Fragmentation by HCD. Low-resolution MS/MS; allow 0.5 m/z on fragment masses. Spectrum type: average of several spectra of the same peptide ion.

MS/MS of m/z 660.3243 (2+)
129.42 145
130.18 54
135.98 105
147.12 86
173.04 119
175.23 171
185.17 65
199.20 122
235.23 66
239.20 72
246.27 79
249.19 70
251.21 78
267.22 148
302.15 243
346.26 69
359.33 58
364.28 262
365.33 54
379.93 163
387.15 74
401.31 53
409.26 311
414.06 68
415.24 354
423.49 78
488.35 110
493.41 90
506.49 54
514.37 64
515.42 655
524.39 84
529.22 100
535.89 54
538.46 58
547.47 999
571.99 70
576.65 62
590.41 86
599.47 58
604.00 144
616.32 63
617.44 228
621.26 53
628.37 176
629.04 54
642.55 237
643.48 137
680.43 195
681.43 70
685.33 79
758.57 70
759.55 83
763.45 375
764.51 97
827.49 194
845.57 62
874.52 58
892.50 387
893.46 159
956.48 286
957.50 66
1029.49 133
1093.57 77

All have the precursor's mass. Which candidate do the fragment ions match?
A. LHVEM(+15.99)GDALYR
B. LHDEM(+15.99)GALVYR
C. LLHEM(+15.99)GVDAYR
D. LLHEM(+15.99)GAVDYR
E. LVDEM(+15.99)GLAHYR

C - LLHEM(+15.99)GVDAYR. In terms of matched b and y ions, the counts are 3 for A, 5 for B, 12 for C, 10 for D and 3 for E.

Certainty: firm, 99%
Fragment annotation: 175.23: y1+; 199.20: a2+; 346.26: b3-H2O+; 364.28: b3+; 365.33: b3+ M+1; 409.26: y3+; 493.41: b4+; 524.39: y4+; 547.47: y9++; 604.00: y10++; 680.43: y6+; 681.43: y6+ M+1; 827.49: y7+; 956.48: y8+; 957.50: y8+ M+1; 1093.57: y9+